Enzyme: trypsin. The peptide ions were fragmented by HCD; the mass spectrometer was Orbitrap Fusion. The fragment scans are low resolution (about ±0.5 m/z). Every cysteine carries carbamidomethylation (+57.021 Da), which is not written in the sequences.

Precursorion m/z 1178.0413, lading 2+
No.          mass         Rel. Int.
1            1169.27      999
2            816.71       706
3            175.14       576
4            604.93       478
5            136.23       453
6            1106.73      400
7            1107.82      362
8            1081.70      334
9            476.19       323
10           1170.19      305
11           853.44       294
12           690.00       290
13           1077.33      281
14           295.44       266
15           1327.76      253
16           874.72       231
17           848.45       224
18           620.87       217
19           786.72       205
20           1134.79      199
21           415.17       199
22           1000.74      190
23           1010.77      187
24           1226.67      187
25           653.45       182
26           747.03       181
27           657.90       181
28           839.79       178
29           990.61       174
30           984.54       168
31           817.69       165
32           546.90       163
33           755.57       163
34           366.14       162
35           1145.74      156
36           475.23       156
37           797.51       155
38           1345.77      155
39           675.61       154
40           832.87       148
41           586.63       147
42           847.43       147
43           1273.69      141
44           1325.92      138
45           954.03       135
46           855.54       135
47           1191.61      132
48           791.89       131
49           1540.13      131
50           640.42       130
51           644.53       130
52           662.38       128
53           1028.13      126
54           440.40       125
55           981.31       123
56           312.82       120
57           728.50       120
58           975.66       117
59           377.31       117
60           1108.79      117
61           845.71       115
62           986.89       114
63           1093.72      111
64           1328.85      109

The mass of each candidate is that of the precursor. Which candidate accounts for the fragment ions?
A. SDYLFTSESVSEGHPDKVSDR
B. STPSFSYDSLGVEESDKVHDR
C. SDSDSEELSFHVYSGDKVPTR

SDYLFTSESVSEGHPDKVSDR (A). A count of matched b and y ions gives 12 for A, 3 for B and 7 for C.

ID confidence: very high, 99%
Peak annotations: {"parent-18^2": 1169.27, "y7": 816.71, "y1 or a2": 175.14, "y11-18^2": 604.93, "imm(Y)": 136.23, "y4": 476.19, "y19^2": 1077.33, "b12-18": 1327.76, "y20^2": 1134.79, "y9": 1010.77, "y11": 1226.67, "y7+i": 817.69, "b3": 366.14, "b12": 1345.77, "y12": 1325.92, "y3": 377.31, "b12-18+i": 1328.85}